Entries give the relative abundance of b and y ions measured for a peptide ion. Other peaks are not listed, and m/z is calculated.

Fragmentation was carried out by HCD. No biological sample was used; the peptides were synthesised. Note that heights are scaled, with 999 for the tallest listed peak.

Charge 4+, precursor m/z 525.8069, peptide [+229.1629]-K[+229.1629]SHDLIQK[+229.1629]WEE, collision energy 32
148.060, 120 (y1)
271.178, 20 (b3³⁺)
277.103, 20 (y2)
309.520, 200 (b4³⁺)
347.215, 160 (b5³⁺)
384.910, 30 (b6³⁺)
406.263, 70 (b3²⁺)
427.596, 30 (b7³⁺)
463.182, 20 (y3)
463.777, 759 (b4²⁺)
520.319, 709 (b5²⁺)
546.682, 999 (b8³⁺)
576.861, 250 (b6²⁺)
608.708, 290 (b9³⁺)
640.890, 100 (b7²⁺)
651.722, 130 (b10³⁺)
820.440, 90 (y4)
948.499, 70 (y5)

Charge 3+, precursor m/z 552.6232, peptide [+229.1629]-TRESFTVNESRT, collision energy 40
120.066, 120 (y1)
244.163, 300 (b2²⁺)
276.167, 60 (y2)
308.684, 200 (b3²⁺)
331.218, 70 (b1)
352.200, 170 (b4²⁺)
363.199, 959 (y3)
425.735, 120 (b5²⁺)
476.258, 569 (b6²⁺)
492.241, 200 (y4)
525.793, 460 (b7²⁺)
582.814, 999 (b8²⁺)
606.284, 829 (y5)
616.362, 30 (b3)
647.335, 679 (b9²⁺)
663.326, 50 (y11²⁺)
690.852, 240 (b10²⁺)
703.394, 30 (b4)
705.353, 619 (y6)
806.400, 340 (y7)
850.462, 30 (b5)
951.510, 110 (b6)
953.469, 70 (y8)
1040.501, 80 (y9)
1050.578, 50 (b7)
1164.621, 40 (b8)
1169.543, 40 (y10)

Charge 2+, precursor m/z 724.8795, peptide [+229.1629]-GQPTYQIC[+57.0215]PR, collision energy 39
175.119, 669 (y1)
272.172, 430 (y2)
287.192, 639 (b1)
415.250, 999 (b2)
432.202, 180 (y3)
545.286, 120 (y4)
613.351, 440 (b4)
673.345, 120 (y5)
776.414, 340 (b5)
836.408, 100 (y6)
904.473, 569 (b6)
937.456, 80 (y7)
1017.557, 160 (b7)
1034.509, 769 (y8)
1162.567, 60 (y9)
1177.587, 90 (b8)
1274.640, 110 (b9)